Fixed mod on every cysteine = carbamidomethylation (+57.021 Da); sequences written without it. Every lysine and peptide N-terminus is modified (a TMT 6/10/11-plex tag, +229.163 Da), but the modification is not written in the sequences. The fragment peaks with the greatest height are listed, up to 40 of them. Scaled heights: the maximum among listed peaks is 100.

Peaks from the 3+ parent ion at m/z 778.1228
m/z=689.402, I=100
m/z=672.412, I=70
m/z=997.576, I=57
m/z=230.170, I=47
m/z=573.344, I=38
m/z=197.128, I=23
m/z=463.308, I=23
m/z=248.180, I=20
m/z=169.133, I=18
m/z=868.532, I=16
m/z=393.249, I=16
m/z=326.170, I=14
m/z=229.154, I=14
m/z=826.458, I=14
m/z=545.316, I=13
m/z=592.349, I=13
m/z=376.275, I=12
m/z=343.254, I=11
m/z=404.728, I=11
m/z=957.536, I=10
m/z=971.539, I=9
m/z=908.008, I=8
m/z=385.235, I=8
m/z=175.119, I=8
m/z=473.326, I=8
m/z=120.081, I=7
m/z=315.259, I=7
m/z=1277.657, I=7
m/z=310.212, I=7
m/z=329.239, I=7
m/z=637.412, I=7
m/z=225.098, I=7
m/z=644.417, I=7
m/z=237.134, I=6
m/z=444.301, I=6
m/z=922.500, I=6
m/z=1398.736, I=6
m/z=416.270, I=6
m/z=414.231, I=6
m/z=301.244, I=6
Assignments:
y1 +K: 376.275
y2 +S: 463.308
y3 +E: 592.349
y4 +P: 689.402
y5 +H: 826.458
b1 +L: 343.254
b2 +T: 444.301
b3 +E: 573.344
b4 +V: 672.412
b6 +PV: 868.532
b7 +E: 997.576
y5-H2O²⁺: 404.728
a1: 315.259
a4: 644.417
int VP-CO: 169.133
int VP: 197.128
int VH: 237.134
int PVL: 310.212
int EVP: 326.170
whole tag: 230.170
Sequence: LTEVPVEPVLTVHPESK [99%]
Modifications: only the fixed ones
Monoisotopic mass: 2331.3455 Da
Mass error: +0.4 ppm
Observed mass: 2331.347 Da
Order not shown by the fragments: P5-V6, P8-V12

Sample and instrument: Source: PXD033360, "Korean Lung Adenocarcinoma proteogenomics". Species: Homo sapiens. enzyme=trypsin. Which instrument and fragmentation? Q Exactive and HCD.